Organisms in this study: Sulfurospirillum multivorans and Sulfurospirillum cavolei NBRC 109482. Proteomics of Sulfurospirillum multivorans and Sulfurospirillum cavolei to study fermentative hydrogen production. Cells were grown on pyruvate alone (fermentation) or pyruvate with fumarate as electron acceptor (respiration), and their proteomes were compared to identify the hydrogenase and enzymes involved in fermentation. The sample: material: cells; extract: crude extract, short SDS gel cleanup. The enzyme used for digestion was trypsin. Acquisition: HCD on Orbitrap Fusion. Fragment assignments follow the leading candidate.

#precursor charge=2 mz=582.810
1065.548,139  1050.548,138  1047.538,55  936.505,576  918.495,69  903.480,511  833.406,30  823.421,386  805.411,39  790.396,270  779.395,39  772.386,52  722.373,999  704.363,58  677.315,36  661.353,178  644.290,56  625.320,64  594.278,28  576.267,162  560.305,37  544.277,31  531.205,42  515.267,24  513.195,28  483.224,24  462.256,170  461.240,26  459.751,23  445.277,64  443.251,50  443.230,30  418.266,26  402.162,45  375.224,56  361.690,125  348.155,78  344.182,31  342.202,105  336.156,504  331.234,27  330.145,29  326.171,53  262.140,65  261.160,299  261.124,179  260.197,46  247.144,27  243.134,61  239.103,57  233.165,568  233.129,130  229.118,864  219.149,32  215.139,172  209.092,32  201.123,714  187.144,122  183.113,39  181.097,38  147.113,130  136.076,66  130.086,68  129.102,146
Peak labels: 147.113 (y1) | 262.140 (y2) | 375.224 (y3) | 462.256 (y4) | 625.320 (y5) | 722.373 (y6) | 361.690 (y6²⁺) | 823.421 (y7) | 936.505 (y8) | 1065.548 (y9) | 229.118 (b2) | 342.202 (b3) | 443.251 (b4) | 790.396 (b7) | 903.480 (b8) | 129.102 (y1-H2O) | 130.086 (y1-NH3) | 704.363 (y6-H2O) | 805.411 (y7-H2O) | 918.495 (y8-H2O) | 459.751 (y8-H2O²⁺) | 1047.538 (y9-H2O) | 772.386 (b7-H2O) | 201.123 (a2) | 187.144 (internal-LT-CO) | 215.139 (internal-LT) | 233.129 (internal-PY-CO) | 243.134 (internal-EL) | 261.124 (internal-PY) | 326.171 (internal-ELT-H2O) | 330.145 (internal-PYS-H2O) | 344.182 (internal-ELT) | 348.155 (internal-PYS) | 461.240 (internal-PYSL) | 576.267 (internal-PYSLD) | 136.076 (immonium Y)
Sequence: VELTPYSLDK
Posterior probability: 0.99
Modifications: none; Molecular formula: C53H85N11O18; Explained intensity: 73%; From protein: Translation initiation factor IF-1 (infA, A0AA86APA7); Protein positions: 55-64; Organism: Sulfurospirillum multivorans; Order not fixed by the main ion series: none